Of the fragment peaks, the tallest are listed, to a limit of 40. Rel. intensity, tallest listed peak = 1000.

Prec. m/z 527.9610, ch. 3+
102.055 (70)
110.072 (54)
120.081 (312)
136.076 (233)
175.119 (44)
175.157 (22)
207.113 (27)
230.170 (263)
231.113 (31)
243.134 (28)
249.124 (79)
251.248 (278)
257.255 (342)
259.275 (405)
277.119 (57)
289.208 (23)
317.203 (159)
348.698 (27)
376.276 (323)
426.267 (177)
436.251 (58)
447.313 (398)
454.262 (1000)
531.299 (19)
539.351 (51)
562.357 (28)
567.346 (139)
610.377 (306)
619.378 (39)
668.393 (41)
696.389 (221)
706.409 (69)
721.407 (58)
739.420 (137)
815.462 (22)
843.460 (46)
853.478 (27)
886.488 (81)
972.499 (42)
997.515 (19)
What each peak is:
mz,ion
376.276,y1 +K(+229.16)
447.313,y2 +A
610.377,y3 +Y
739.420,y4 +E
886.488,y5 +F
317.203,b1 +(+229.16)-S
454.262,b2 +H
567.346,b3 +I
696.389,b4 +E
348.698,b4²⁺
843.460,b5 +F
972.499,b6 +E
721.407,y4-H2O
997.515,y6-H2O
436.251,b2-H2O
289.208,a1
426.267,a2
539.351,a3
668.393,a4
815.462,a5
243.134,IE internal
249.124,EF-CO internal
277.119,EF internal
102.055,immonium E
110.072,immonium H
120.081,immonium F
136.076,immonium Y
230.170,whole tag
Candidate peptides:
* (+229.16)-SHIEFEYAK(+229.16) | 99%
Monoisotopic mass: 1580.8604 Da | Error: +0.5 ppm | Matched intensity: 77% | Bonds covered: 8 of 8 | From protein: Formin-binding protein 1 (MGAL_10B045185, A0A8B6GB63) | Position in protein: 49-57 | Species: Mytilus galloprovincialis | Measured neutral mass: 1580.861 Da | Residues the ladder does not order: none

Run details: The sample originates from Mytilus galloprovincialis. Sample details: run type: fraction series; material: gills; mixed conditions: control, solvent control (acetone) and TDCPP 10 µg/L at 7 and 28 days; extract: high pH reversed-phase peptide fraction; fraction: fraction 4. The proteins had been digested by trypsin. Analysis was carried out on LTQ Orbitrap Elite.